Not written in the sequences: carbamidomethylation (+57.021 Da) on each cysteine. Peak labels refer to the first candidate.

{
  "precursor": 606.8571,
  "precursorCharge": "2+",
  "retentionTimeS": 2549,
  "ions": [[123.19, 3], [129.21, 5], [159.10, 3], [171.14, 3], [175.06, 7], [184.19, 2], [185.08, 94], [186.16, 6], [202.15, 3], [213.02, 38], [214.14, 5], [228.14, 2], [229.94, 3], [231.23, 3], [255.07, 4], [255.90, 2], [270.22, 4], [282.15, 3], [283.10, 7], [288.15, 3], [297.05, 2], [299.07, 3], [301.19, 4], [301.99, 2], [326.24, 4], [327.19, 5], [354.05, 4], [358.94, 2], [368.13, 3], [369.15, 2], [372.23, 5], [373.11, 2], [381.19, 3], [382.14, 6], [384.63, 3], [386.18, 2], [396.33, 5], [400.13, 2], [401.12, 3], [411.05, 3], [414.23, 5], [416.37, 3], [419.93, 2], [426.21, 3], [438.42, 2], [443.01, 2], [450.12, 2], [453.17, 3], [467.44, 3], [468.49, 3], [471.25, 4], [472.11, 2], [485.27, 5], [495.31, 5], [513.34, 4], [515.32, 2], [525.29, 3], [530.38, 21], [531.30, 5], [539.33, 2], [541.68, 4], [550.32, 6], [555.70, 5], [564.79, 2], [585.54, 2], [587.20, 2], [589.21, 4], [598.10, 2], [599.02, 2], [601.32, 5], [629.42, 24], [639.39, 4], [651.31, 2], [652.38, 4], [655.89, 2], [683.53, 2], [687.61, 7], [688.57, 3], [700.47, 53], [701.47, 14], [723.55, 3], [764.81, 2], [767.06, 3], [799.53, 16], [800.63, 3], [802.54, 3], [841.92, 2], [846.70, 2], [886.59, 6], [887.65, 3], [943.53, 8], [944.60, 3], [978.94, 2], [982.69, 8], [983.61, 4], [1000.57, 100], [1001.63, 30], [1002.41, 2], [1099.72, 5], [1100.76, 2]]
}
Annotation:
y1 175.06
y2 288.15
y3 416.37
y4 530.38
y5 629.42
y6 700.47
y7 799.53
y8 886.59
y9 943.53
y10 1000.57
y11 1099.72
b2 213.02
b4 327.19
b5 414.23
b8 683.53
y10-H2O 982.69
b5-H2O 396.33
b6-H2O 495.31
a2 185.08
y4 iso1 531.30
y6 iso1 701.47
y7 iso1 800.63
y8 iso1 887.65
y9 iso1 944.60
y10 iso1 1001.63
y11 iso1 1100.76
Match: IVGGSVAVNQLR
Probability: 0.99
Elemental formula: C52H93N17O16 | Precursor mass error: +0.8 ppm | Bond coverage: 11 of 11 | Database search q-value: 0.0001 | Neutral mass: 1211.700 Da | Stretches of unproven order: none

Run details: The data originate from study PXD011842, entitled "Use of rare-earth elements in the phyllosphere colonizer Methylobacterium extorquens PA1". Species sampled: Methylorubrum extorquens PA1. Sample conditions: strain: PA1; material: bacterial cells; setting: in planta (Arabidopsis thaliana phyllosphere). Peptides were produced with trypsin as the protease. Spectra from Orbitrap Fusion, fragmentation method HCD. Low-resolution MS/MS; allow 0.5 m/z on fragment masses.